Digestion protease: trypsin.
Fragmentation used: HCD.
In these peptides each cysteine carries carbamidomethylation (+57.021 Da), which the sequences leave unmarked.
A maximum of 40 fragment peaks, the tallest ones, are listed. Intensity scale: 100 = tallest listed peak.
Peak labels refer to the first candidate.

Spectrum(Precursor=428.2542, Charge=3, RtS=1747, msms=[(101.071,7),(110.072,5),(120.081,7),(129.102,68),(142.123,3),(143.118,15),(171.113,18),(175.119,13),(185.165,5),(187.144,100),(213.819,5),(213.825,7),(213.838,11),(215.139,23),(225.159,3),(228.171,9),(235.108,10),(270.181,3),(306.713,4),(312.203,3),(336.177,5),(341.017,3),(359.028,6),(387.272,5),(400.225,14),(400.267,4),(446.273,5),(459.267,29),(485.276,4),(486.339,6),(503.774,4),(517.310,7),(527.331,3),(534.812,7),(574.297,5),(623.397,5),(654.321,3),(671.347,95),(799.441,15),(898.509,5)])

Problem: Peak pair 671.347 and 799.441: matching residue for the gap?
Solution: The spacing comes out at 128.094. That corresponds to lysine (K), residue mass 128.095.

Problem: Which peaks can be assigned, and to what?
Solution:
mz,ion
175.119,y1
459.267,y4
574.297,y5
671.347,y6
336.177,y6++
799.441,y7
400.225,y7++
898.509,y8
485.276,y9++
534.812,y10++
215.139,b2
654.321,y6-NH3
187.144,a2
143.118,internal VA-CO
171.113,internal VA
228.171,internal VK
270.181,internal VAV
101.071,immonium Q

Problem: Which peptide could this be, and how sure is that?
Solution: TLVAVKPDGVQR (almost certain, 99%)

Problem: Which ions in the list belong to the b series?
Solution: b2.

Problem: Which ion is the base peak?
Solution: The m/z 187.144 peak is a2, meaning the first 2 residues (TL), charge 1+, minus CO.

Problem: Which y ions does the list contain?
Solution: y1, y4, y5, y6, y7, y8, y9 and y10.

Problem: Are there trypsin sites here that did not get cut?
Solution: No missed sites.